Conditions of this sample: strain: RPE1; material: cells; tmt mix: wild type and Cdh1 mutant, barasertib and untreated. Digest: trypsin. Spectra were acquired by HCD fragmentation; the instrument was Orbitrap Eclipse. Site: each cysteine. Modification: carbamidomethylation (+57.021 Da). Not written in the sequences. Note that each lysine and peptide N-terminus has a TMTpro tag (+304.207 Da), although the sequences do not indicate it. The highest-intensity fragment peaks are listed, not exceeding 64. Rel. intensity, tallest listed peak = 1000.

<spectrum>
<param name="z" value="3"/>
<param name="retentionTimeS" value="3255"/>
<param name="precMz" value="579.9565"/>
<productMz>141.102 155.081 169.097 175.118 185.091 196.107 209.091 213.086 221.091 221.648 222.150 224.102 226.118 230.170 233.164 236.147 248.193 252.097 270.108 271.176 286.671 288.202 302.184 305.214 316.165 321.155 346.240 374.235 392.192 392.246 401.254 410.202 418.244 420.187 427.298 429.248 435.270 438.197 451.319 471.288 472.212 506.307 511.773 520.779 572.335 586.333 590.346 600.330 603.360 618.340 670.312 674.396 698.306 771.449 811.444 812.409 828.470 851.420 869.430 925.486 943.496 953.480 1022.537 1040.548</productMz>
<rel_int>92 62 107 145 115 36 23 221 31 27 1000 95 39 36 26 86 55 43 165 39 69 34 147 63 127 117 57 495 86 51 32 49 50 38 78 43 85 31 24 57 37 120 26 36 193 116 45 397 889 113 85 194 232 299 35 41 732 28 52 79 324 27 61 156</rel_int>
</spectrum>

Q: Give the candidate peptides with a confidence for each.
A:
* S(+79.97)PEPDGPAPAFLR - firm

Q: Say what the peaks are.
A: y(1) 175.118, y(2) 288.202, y(3) 435.270, y(4) 506.307, y(5) 603.360, y(5)++ 302.184, y(6) 674.396, y(7) 771.449, y(8) 828.470, y(9) 943.496, y(10) 1040.548, y(10)++ 520.779, b(1) 472.212, b(3) 698.306, y(2)-NH3 271.176, y(3)-NH3 418.244, y(5)-NH3 586.333, y(8)-NH3 811.444, y(9)-H2O 925.486, y(10)-H2O 1022.537, y(10)-H2O++ 511.773, b(2)-H3PO4 471.288, b(3)-H3PO4 600.330, b(5)-H3PO4 812.409, b(6)-H3PO4 869.430, a(3) 670.312, PA-CO internal 141.102, GP internal 155.081, PA internal 169.097, PD-CO internal 185.091, PD internal 213.086, GPA internal 226.118, PDG internal 270.108, PAF internal 316.165, PAFL internal 429.248, PDGPA internal 438.197, intact tag 305.214

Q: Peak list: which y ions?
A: y1, y2, y3, y4, y5, y6, y7, y8, y9 and y10.

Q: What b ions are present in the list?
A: b1 and b3.